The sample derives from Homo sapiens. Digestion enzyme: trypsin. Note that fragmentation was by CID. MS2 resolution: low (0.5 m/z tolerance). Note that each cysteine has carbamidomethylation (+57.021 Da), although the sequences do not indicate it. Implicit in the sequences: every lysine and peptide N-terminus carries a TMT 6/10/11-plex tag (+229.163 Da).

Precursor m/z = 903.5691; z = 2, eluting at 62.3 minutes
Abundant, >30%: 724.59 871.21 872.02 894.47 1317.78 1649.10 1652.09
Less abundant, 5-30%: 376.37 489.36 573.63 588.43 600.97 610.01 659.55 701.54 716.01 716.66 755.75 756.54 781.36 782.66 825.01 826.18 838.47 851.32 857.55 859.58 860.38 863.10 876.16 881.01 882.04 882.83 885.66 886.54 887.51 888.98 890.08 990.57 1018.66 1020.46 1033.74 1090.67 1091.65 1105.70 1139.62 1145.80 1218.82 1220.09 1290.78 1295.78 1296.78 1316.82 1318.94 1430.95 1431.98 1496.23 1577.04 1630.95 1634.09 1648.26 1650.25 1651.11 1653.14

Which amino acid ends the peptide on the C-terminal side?
Lysine, K.

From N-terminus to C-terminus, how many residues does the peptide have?
11 residues long.

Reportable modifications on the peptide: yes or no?
No, none to report.

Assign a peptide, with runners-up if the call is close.
1. EKGSSASLVLK	0.99

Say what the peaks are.
376.37 -> y1 +K, 489.36 -> y2 +L, 588.43 -> y3 +V, 701.54 -> y4 +L, 859.58 -> y6 +AS, 1033.74 -> y8 +SS, 1090.67 -> y9 +G, 724.59 -> y10++ +K, 1018.66 -> b6, 1105.70 -> b7 +S, 1218.82 -> b8 +L, 610.01 -> b8++, 1317.78 -> b9 +V, 659.55 -> b9++, 1430.95 -> b10 +L, 990.57 -> a6, 894.47 -> precursor-H2O++, 860.38 -> y6 isotope, 1091.65 -> y9 isotope, 1318.94 -> b9 isotope, 1431.98 -> b10 isotope

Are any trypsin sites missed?
Missed cleavages: 1; C-terminal to K2.